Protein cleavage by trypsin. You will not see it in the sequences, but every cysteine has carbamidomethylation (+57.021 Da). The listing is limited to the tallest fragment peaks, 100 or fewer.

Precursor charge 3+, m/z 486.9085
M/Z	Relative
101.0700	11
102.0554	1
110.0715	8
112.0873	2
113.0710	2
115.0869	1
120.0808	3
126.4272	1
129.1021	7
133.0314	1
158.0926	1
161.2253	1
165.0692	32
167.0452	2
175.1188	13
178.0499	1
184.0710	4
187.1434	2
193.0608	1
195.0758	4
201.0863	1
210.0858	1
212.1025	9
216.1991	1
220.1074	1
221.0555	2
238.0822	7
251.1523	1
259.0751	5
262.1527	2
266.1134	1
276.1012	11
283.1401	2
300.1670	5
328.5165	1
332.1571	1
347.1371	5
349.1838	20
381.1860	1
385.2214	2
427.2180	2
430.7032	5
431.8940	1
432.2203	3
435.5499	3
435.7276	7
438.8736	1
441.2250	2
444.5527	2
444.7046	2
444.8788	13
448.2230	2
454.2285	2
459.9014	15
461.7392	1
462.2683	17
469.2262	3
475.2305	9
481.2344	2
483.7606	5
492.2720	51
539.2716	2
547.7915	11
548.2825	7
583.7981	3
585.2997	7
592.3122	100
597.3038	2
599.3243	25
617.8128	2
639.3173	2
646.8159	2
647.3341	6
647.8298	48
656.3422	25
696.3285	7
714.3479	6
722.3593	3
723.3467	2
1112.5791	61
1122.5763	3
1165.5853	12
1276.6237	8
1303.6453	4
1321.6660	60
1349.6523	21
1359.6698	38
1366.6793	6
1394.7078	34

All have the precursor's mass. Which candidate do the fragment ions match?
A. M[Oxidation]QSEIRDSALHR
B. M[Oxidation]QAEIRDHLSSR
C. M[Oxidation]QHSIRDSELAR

Answer: B, M[Oxidation]QAEIRDHLSSR. Ion matches (b and y): 5 for A, 15 for B and 4 for C.

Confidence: near certain, 99%
Fragment annotation:
101.07,immonium Q
102.06,immonium E
110.07,immonium H
112.09,immonium R-NH3
158.09,y1-NH3
175.12,y1
201.09,int AE
212.10,b2-CH4SO
251.15,int HL
259.08,b2-NH3
262.15,y2
276.10,b2
283.14,b3-CH4SO
300.17,y5^2
332.16,y3-NH3
347.14,b3
349.18,y3
385.22,int IRD
427.22,y7-NH3^2
430.70,b7^2
435.73,y7^2
462.27,y4
481.23,precursor-NH3^3
483.76,y8-NH3^2
492.27,y8^2
547.79,y9-H2O^2
548.28,y9-NH3^2
583.80,y10-NH3^2
592.31,y10^2
599.32,y5
647.33,y11-H2O^2
647.83,y11-NH3^2
656.34,y11^2
714.35,y6
1112.58,y9